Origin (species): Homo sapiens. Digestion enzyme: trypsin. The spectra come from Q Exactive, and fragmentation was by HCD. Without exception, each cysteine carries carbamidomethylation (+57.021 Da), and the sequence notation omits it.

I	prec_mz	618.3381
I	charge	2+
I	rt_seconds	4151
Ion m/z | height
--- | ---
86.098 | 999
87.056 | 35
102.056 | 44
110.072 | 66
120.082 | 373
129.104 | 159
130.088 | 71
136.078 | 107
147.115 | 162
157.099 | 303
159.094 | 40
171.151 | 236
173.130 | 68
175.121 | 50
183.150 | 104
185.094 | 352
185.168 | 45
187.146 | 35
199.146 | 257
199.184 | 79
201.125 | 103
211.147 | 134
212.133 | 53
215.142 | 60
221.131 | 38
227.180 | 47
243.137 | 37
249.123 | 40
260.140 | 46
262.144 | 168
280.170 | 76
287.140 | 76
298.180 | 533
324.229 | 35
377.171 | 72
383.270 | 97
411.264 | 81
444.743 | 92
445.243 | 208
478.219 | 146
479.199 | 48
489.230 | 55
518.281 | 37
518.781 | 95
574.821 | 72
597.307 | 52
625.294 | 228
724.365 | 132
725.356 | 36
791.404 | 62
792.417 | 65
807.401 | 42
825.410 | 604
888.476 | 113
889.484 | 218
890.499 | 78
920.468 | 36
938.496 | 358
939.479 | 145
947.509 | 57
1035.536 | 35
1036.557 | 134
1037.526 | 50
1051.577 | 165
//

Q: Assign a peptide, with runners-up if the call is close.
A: SPLITVFTDDK - almost certain

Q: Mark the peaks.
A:
  86.098 immonium L/I
  120.082 immonium F
  129.104 y1-H2O
  130.088 y1-NH3
  147.115 y1
  157.099 a2
  173.130 int. TV-CO
  183.150 int. PL-CO
  185.094 b2
  187.146 int. IT-CO
  199.184 int. LI-CO
  201.125 int. TV
  211.147 int. PL
  215.142 int. IT
  227.180 int. LI
  262.144 y2
  280.170 b3-H2O
  298.180 b3
  377.171 y3
  383.270 a4
  411.264 b4
  478.219 y4
  574.821 y10²⁺
  625.294 y5
  724.365 y6
  807.401 y7-H2O
  825.410 y7
  938.496 y8
  1051.577 y9